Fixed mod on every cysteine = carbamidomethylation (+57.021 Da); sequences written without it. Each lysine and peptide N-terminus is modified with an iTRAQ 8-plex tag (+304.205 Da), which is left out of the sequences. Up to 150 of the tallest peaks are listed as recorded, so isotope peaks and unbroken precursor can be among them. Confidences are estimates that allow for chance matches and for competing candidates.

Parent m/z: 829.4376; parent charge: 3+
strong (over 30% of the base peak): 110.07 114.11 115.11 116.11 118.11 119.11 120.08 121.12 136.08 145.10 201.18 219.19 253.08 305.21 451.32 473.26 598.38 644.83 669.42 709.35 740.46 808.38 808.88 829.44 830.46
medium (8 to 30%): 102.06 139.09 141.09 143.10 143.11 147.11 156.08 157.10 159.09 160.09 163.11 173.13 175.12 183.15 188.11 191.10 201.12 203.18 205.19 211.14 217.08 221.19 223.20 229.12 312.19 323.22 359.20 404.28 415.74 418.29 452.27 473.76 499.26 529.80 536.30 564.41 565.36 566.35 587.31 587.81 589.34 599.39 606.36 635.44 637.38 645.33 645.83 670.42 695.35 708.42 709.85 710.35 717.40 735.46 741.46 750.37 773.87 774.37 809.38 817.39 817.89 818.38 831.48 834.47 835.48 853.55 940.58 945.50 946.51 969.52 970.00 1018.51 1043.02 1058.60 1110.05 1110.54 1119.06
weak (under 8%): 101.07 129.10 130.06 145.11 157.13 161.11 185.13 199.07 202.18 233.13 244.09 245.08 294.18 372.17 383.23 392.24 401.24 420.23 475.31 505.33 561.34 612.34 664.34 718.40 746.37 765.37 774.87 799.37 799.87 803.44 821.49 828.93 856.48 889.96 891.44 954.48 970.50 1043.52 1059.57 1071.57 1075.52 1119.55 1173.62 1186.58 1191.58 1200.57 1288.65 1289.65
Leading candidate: FHQLDIDDEESIAAFK
P(correct): 0.99
PTMs: only the fixed ones
Molecular formula: C98[13C]14H172N26[15N]2O35
Calculated mass: 2485.2950 Da
Precursor mass error: -1.6 ppm
Bond coverage: 14 of 15
Precursor neutral mass: 2485.291 Da
Stretches of unproven order: F1-H2
Fragment assignments: 101.07 Imm-Q | 102.06 Imm-E | 110.07 Imm-H | 114.11 reporter ion | 115.11 reporter ion | 116.11 reporter ion | 118.11 reporter ion | 119.11 reporter ion | 121.12 reporter ion | 359.20 b3++ | 415.74 b4++ | 451.32 y1 | 473.26 b5++ | 473.76 b5++ isotope | 529.80 b6++ | 561.34 a2 | 587.31 b7++ | 587.81 b7++ isotope | 589.34 b2 | 598.38 y2 | 599.39 y2 isotope | 644.83 b8++ | 645.33 b8++ isotope | 645.83 b8++ 2nd isotope | 669.42 y3 | 670.42 y3 isotope | 709.35 b9++ | 709.85 b9++ isotope | 710.35 b9++ 2nd isotope | 717.40 b3 | 718.40 b3 isotope | 740.46 y4 | 741.46 y4 isotope | 765.37 b10-NH3++ | 773.87 b10++ | 774.37 b10++ isotope | 774.87 b10++ 2nd isotope | 808.38 b11-H2O++ | 808.88 b11-H2O++ isotope | 809.38 b11-H2O++ 2nd isotope | 817.39 b11++ | 817.89 b11++ isotope | 829.44 precursor+++ | 853.55 y5 | 940.58 y6 | 945.50 b5 | 946.51 b5 isotope | 1058.60 b6 | 1173.62 b7 | 1288.65 b8 | 1289.65 b8 isotope

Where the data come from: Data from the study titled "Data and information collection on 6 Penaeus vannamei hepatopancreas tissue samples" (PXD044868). Sample from Penaeus vannamei. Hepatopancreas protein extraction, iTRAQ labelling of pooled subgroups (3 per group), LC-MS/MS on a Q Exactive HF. Sample conditions: material: hepatopancreas; treatment: white spot syndrome virus infection; time: 12 h post infection. Digestion enzyme: trypsin. The experiment used Q Exactive HF as its mass spectrometer.